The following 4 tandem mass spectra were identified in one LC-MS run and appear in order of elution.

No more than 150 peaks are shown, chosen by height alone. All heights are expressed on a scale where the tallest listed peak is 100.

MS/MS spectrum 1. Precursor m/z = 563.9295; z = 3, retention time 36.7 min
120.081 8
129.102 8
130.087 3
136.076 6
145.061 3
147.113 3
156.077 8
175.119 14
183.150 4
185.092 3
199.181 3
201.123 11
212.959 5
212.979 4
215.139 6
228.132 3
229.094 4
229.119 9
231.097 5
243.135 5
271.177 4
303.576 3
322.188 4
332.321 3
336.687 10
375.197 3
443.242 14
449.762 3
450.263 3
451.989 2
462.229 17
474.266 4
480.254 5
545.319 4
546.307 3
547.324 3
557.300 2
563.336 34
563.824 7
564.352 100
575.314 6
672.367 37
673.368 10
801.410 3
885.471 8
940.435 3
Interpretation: VETEMAGGNEPLSAER
Match probability: 0.90
Ions assigned:
y1	175.12
a2	201.12
int(GGN)	229.09
b2	229.12
int(ET)	231.10
y6^2	336.69
y3	375.20
y4	462.23
y5-18	557.30
y5	575.31
y6	672.37
y6 iso1	673.37
y7	801.41

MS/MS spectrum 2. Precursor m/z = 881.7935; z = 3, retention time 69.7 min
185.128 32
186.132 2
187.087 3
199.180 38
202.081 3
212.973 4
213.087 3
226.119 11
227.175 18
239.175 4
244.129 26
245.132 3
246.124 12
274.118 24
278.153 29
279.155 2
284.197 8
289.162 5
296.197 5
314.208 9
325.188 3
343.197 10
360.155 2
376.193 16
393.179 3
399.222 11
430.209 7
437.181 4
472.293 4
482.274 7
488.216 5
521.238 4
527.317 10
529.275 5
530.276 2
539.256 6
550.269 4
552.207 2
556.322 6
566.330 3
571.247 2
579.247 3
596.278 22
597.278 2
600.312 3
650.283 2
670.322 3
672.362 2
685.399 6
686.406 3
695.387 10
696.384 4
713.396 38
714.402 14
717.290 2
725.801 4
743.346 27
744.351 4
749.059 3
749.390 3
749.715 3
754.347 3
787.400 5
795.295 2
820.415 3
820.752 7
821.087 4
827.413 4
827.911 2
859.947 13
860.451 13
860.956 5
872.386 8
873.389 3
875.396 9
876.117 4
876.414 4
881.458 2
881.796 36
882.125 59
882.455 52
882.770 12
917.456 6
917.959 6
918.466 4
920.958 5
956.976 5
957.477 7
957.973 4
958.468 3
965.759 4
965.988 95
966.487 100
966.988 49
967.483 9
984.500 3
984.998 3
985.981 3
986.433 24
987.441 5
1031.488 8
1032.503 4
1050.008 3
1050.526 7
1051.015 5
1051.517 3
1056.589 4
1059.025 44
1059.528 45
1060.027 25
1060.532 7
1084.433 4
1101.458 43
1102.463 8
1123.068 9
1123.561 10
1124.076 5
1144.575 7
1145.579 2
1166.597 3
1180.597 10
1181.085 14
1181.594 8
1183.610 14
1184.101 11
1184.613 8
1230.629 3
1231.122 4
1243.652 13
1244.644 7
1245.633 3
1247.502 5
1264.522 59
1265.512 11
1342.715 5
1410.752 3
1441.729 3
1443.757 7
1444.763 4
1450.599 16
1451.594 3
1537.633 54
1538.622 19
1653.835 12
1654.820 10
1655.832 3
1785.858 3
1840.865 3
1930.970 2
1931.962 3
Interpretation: ALVDKWPDFQTVVIRPQEQDMK
Match probability: 0.99
Ions assigned:
b2	185.13
b2 iso1	186.13
y2	278.15
y2 iso1	279.16
b3	284.20
int(VDK)	343.20
int(PDF)	360.16
y3	393.18
b4	399.22
int(DKW)	430.21
int(PDFQ)	488.22
y4	521.24
b5	527.32
int(VDKW)	529.28
int(VDKW) iso1	530.28
y5	650.28
a6	685.40
a6 iso1	686.41
b6-18	695.39
b6	713.40
b6 iso1	714.40
y20^3	820.42
y20^3 iso1	820.75
y20^3 iso2	821.09
y14^2	859.95
y14^2 iso1	860.45
y14^2 iso2	860.96
y7	875.40
precursor-17^3	876.12
precursor^3	881.80
precursor^3 iso1	882.13
precursor^3 iso2	882.46
y15^2	917.46
y15^2 iso1	917.96
y15^2 iso2	918.47
y16-18^2	956.98
y16-17^2	957.48
y16-17^2 iso1	957.97
y16-17^2 iso2	958.47
y16^2	965.99
y16^2 iso1	966.49
y16^2 iso2	966.99
y16^2 iso3	967.48
y8	1031.49
y17^2	1059.03
y17^2 iso1	1059.53
y17^2 iso2	1060.03
y17^2 iso3	1060.53
y18^2	1123.07
y18^2 iso1	1123.56
y9	1144.58
y9 iso1	1145.58
y19^2	1180.60
b20^2	1183.61
y10	1243.65
y11	1342.72
y12	1443.76
y12 iso1	1444.76
y16	1930.97
y16 iso1	1931.96
Likely also present: LISWYDNEFGYSNR, 2+, precursor 882.40. Ions: b2 227.18, y2 289.16, b3 314.21, y3 376.19, y4 539.26, y5 596.28, y6 743.35, y7 872.39, y8 986.43, y9 1101.46, y10 1264.52, y11 1450.60, y12 1537.63

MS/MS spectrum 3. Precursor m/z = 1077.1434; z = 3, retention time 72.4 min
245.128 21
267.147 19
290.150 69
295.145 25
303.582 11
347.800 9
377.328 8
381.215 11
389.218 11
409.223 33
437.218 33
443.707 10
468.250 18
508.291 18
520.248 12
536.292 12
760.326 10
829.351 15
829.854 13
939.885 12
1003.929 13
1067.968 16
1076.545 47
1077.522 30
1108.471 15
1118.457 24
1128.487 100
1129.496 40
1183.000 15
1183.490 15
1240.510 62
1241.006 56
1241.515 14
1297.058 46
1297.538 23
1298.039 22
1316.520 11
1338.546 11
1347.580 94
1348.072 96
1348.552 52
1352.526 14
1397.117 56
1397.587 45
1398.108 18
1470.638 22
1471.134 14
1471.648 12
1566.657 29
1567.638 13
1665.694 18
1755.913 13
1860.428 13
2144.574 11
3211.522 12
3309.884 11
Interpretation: AAFFVTLDETEQGYREEDPETSMDSYAK
Match probability: 0.90
Ions assigned:
b3	290.15
int(FF)	295.15
y3	381.22
a4	409.22
b4	437.22
y4	468.25
a5	508.29
b5	536.29
y14^2	829.35
y14^2 iso1	829.85
y18^2	1067.97
y19^2	1118.46
y10	1128.49
y10 iso1	1129.50
y20^2	1183.00
y21^2	1240.51
y21^2 iso1	1241.01
y21^2 iso2	1241.52
y22^2	1297.06
y23-18^2	1338.55
y23^2	1347.58
y23^2 iso1	1348.07
y24^2	1397.12
y25^2	1470.64
y25^2 iso1	1471.13
y25^2 iso2	1471.65

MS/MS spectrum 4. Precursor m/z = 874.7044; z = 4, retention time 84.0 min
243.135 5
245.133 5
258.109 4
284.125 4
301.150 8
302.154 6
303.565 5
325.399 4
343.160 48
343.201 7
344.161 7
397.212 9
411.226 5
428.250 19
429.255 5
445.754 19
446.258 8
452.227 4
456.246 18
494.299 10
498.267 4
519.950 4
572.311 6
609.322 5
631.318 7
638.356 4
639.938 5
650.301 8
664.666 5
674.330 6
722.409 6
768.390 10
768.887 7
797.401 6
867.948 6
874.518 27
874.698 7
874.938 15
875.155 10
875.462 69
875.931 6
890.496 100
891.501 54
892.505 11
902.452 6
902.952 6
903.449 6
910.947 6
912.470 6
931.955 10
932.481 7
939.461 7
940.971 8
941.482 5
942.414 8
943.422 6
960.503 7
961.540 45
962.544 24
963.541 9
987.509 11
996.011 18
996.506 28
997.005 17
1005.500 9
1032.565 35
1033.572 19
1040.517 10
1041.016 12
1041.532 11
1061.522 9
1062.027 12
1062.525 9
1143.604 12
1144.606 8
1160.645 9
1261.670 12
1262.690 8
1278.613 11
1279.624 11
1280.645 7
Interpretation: LDNLPQFC[Propionamide]GPHIDVISLGMLTQAAPALDFSLK
Match probability: 0.90
Ions assigned:
int(ML)	245.13
int(TQA)	301.15
int(LGM)	302.15
b3	343.16
b3 iso1	344.16
a4	428.25
a4 iso1	429.26
y8^2	445.75
y8^2 iso1	446.26
b4	456.25
y4	494.30
y11-17^2	572.31
y5	609.32
y6	722.41
y8	890.50
y8 iso1	891.50
y8 iso2	892.51
b16-17^2	902.45
b16-17^2 iso1	902.95
b16-17^2 iso2	903.45
b16^2	910.95
y9	961.54
y9 iso1	962.54
y9 iso2	963.54
b18-17^2	987.51
b18^2	996.01
b18^2 iso1	996.51
b18^2 iso2	997.01
y10	1032.57
y10 iso1	1033.57
b19^2	1061.52
b19^2 iso1	1062.03
b19^2 iso2	1062.53
y11-17	1143.60
y11-17 iso1	1144.61
y11	1160.65
y12	1261.67

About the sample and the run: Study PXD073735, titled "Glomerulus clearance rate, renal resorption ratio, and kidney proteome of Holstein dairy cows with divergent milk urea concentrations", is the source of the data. Sample species: Bos taurus. The sample: strain: German Holstein; material: kidney cortex and medulla; medium: total mixed ration, 15% crude protein. The proteins underwent trypsin digestion. Acquisition instrument: Q Exactive HF.